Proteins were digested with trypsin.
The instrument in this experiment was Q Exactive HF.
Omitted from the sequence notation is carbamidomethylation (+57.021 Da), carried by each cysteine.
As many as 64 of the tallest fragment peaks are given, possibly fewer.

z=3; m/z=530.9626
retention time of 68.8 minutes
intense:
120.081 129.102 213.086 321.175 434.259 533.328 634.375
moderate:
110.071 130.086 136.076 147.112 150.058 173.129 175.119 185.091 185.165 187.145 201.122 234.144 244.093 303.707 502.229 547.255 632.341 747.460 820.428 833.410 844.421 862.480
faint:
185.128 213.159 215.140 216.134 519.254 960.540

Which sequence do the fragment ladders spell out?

Precursor neutral mass is 1589.866 Da (m/z 530.9626, charge state 3+).

Start at 19.018 (water plus a proton) and follow the y series from the C-terminus:
y1 147.112: +128.094 = K
y2 234.144: +87.032 = S
y3 321.175: +87.031 = S
y4 434.259: +113.084 = L/I
y5 533.328: +99.069 = V
y6 634.375: +101.047 = T
y7 747.460: +113.085 = L/I
y8 862.480: +115.020 = D
Subtract the last y ion from the whole peptide (MH+): 728.39 = a gap that this step does not resolve

From a start of one proton (1.007), the b ions read from the N-terminal end:
b 632.341: +631.334 = a gap that this step does not resolve
b 844.421: +212.080 = possibly D + P (order not shown)

Joining the ladders at b 632.341 and y 862.480: 97.06 = P

Combined: (631.334 Da)PDLTVLSSK. These steps give only the mass of each gap. L stands for leucine or isoleucine, which have the same mass.

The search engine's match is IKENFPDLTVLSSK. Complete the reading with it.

631.334 Da is IKENF, whose residues add up to 631.333.
Whole peptide: calculated 1589.866 Da, measured 1589.866.

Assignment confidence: 99%
Fragment ions: {"147.112": "y1", "234.144": "y2", "321.175": "y3", "434.259": "y4", "533.328": "y5", "634.375": "y6", "747.460": "y7", "862.480": "y8", "632.341": "b5", "844.421": "b7", "129.102": "y1-H2O", "130.086": "y1-NH3", "216.134": "y2-H2O", "173.129": "internal TV-CO", "185.091": "internal PD-CO", "185.165": "internal VL-CO", "187.145": "internal LT-CO", "201.122": "internal TV", "213.086": "internal PD", "213.159": "internal VL", "215.140": "internal LT", "244.093": "internal EN", "519.254": "internal KENF", "120.081": "imm. F"}